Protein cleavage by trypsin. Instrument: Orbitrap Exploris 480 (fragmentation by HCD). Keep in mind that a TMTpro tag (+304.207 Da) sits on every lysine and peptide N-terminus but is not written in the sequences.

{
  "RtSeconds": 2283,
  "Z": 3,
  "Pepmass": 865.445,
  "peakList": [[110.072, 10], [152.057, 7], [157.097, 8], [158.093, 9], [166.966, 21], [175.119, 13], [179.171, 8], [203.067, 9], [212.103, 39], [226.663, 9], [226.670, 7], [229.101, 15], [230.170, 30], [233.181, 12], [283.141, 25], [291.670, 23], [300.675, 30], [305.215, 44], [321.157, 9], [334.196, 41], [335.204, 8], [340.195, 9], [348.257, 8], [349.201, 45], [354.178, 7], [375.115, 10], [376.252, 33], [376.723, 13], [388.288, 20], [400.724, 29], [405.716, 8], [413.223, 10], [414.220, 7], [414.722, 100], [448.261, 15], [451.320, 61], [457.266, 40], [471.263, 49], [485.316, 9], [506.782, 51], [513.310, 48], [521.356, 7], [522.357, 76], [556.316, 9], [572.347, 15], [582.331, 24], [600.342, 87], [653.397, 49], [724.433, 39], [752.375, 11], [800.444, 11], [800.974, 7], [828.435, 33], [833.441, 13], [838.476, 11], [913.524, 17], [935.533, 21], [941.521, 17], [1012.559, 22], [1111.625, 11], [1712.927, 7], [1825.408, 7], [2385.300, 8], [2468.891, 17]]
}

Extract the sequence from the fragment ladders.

For the precursor at m/z 865.445 in charge state 3+, the neutral mass is 2593.313 Da.

Reading the y ions from the C-terminus, with water plus a proton (19.018) as the start:
y1 451.320: +432.302 = K(+304.21)
y2 522.357: +71.037 = A
y3 653.397: +131.040 = M
y4 724.433: +71.036 = A
y5 838.476: +114.043 = N
y6 935.533: +97.057 = P
Between the last y ion and the whole peptide (MH+): 1658.79 = a gap of unknown composition

b ladder (N-terminus first), start = proton (1.007):
b1 376.252: +375.245 = A with the terminal +304.21
b2 513.310: +137.058 = H
b3 600.342: +87.032 = S
b5 828.435: +228.093 = maybe D + L/I, or E + V, or M + P, or N + N; order not shown
b6 941.521: +113.086 = L/I
b7 1012.559: +71.038 = A
b8 1111.625: +99.066 = V

From b 1111.625, y 935.533 and the neutral mass: 548.17 = a gap of unknown composition

The steps fix AHS[gap 228.093]LAV[gap 548.17]PNAMAK, where a mass stands for residues that they leave open. Any L could be I.

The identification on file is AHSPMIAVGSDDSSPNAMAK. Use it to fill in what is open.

PM accounts for the 228.093 gap (calc. 228.093).
GSDDSS accounts for the 548.17 gap (calc. 548.171).
Total: 2593.313 Da calculated, 2593.313 Da from the precursor.

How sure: high
What each peak is: 110.072 -> H immonium, 157.097 -> int. VG, 203.067 -> int. SD, 212.103 -> int. PN, 229.101 -> int. PM, 283.141 -> int. PNA, 291.670 -> b3-18^2, 300.675 -> b3^2, 305.215 -> whole tag, 340.195 -> b4-18^2, 348.257 -> a1, 349.201 -> b4^2, 375.115 -> int. GSDD, 376.252 -> b1, 405.716 -> b5-18^2, 413.223 -> int. PMIA, 414.722 -> b5^2, 451.320 -> y1, 471.263 -> b6^2, 485.316 -> a2, 506.782 -> b7^2, 513.310 -> b2, 522.357 -> y2, 556.316 -> b8^2, 572.347 -> a3, 582.331 -> b3-18, 600.342 -> b3, 653.397 -> y3, 724.433 -> y4, 800.444 -> a5, 828.435 -> b5, 838.476 -> y5, 913.524 -> a6, 935.533 -> y6, 941.521 -> b6, 1012.559 -> b7, 1111.625 -> b8